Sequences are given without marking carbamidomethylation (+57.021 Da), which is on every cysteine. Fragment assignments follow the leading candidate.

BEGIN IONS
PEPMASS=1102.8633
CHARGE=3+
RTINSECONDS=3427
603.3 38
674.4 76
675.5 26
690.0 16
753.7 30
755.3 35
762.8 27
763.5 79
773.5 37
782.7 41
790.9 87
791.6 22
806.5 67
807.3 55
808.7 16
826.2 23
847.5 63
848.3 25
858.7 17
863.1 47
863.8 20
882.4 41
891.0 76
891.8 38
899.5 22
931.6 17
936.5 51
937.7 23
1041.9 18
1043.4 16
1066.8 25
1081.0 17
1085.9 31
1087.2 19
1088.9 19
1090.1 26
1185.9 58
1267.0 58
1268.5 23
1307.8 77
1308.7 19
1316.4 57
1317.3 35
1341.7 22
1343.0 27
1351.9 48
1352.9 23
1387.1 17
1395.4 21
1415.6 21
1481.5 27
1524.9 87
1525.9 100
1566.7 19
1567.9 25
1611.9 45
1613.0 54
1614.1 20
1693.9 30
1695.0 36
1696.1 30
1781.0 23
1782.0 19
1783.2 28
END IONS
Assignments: 603.3 = y6 | 674.4 = y7 | 773.5 = y8 | 936.5 = y9 | 1524.9 = y15 | 762.8 = y15(2+) | 1611.9 = y16 | 806.5 = y16(2+) | 863.1 = y17(2+) | 1085.9 = y21(2+) | 791.6 = b15(2+) | 1695.0 = b16 | 1185.9 = b23(2+) | 1267.0 = b24(2+) | 1481.5 = b29(2+) | 1566.7 = b31(2+) | 1307.8 = b25-18(2+) | 675.5 = y7 M+1 | 937.7 = y9 M+1 | 1525.9 = y15 M+1 | 1613.0 = y16 M+1 | 1696.1 = b16 M+1
Assignment: AITSAQGEHQINQ(+0.98)MALSPSGSM(+15.99)LYVASGNAVR at M+1
Confidence in the match: unlikely
Also possible: AITSAQGEHQIN(+0.98)Q(+0.98)MALSPSGSM(+15.99)LYVASGNAVR (unlikely); AITSAQ(+0.98)GEHQINQ(+0.98)MALSPSGSM(+15.99)LYVASGNAVR (unlikely); AITSAQ(+0.98)GEHQIN(+0.98)QMALSPSGSM(+15.99)LYVASGNAVR (unlikely)
Neutral mass: 3305.568 Da (M+1 peak)

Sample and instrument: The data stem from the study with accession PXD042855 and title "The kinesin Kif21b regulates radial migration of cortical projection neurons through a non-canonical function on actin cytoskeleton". The analysed material came from Mus musculus. Kif21b or control IgG immunoprecipitation from E18 cortex lysate, TCA precipitation, reduction/alkylation, Lys-C/trypsin digestion, C18 desalting; nano-LC C18 90 min gradient, positive DDA top20 CID, injected in triplicate. The sample: material: brain cortex; time: embryonic day 18. The enzyme used for digestion was trypsin. Note that the data were acquired on Orbitrap Exploris 480 with CID fragmentation. Fragment m/z values are accurate only to about 0.5.